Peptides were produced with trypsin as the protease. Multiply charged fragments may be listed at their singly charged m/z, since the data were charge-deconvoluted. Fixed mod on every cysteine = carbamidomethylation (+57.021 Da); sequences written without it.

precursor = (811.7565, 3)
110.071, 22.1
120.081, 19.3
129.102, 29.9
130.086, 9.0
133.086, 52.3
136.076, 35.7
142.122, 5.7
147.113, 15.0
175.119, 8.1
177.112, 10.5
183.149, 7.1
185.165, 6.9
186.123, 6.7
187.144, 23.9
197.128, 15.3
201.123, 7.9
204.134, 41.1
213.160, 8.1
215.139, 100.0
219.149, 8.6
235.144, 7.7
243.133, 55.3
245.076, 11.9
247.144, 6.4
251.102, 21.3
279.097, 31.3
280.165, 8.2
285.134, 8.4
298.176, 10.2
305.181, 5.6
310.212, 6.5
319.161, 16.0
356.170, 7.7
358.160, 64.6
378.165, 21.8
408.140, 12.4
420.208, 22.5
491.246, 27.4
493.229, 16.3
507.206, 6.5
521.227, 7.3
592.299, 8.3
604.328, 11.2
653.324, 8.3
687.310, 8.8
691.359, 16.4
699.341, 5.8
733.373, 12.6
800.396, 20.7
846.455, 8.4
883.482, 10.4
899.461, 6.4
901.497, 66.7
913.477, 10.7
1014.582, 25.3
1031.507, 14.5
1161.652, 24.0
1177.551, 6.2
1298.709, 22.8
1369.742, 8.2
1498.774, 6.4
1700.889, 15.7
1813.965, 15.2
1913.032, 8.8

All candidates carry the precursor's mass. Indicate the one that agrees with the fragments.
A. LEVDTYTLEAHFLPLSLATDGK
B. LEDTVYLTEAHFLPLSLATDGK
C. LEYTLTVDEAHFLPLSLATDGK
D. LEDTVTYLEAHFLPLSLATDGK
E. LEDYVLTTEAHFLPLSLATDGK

Which one? E, LEDYVLTTEAHFLPLSLATDGK.

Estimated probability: 99%
Fragment ions:
215.139,a2
901.497,y9
358.160,b3
243.133,b2
204.134,y2
136.076,Y immonium
279.097,internal DY
129.102,y1-H2O
491.246,y5
1014.582,y10
1161.652,y11
1298.709,y12
420.208,y4
110.071,H immonium
378.165,internal DYV
251.102,internal DY-CO
120.081,F immonium
691.359,y7
493.229,a4
319.161,y3
1700.889,y16
1813.965,y17
147.113,y1
733.373,b6
408.140,internal EDY
245.076,internal ED
604.328,y6
883.482,y9-H2O
298.176,internal PLS
130.086,y1-NH3
1913.032,y18
285.134,internal HF
1369.742,y13
280.165,internal PLS-H2O
213.160,internal VL
201.123,internal LS
356.170,internal AHF
521.227,b4
185.165,internal VL-CO
186.123,y2-H2O
507.206,internal EDYV